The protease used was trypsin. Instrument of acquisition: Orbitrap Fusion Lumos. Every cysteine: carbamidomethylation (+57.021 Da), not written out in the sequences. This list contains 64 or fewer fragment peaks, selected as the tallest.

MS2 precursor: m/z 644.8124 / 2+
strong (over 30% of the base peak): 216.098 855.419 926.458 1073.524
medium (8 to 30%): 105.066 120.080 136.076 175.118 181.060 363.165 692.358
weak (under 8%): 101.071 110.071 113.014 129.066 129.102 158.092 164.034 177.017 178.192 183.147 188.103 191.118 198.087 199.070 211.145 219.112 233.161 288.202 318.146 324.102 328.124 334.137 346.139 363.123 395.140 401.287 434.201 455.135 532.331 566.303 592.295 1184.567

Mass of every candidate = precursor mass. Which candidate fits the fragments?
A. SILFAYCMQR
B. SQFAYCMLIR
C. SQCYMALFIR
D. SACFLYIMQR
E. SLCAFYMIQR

Answer: B (SQFAYCMLIR). Matched b and y ions stand at 2 for A, 11 for B, 4 for C, 2 for D and 1 for E.

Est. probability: 99%
Annotation:
175.118	y_1
288.202	y_2
401.287	y_3
532.331	y_4
692.358	y_5
855.419	y_6
926.458	y_7
1073.524	y_8
216.098	b_2
363.165	b_3
434.201	b_4
158.092	y_1-NH3
1184.567	y_9-NH3
198.087	b_2-H2O
199.070	b_2-NH3
346.139	b_3-NH3
188.103	a_2
191.118	internal-FA-CO
219.112	internal-FA
324.102	internal-YC
395.140	internal-AYC
101.071	Imm-Q
120.080	Imm-F
136.076	Imm-Y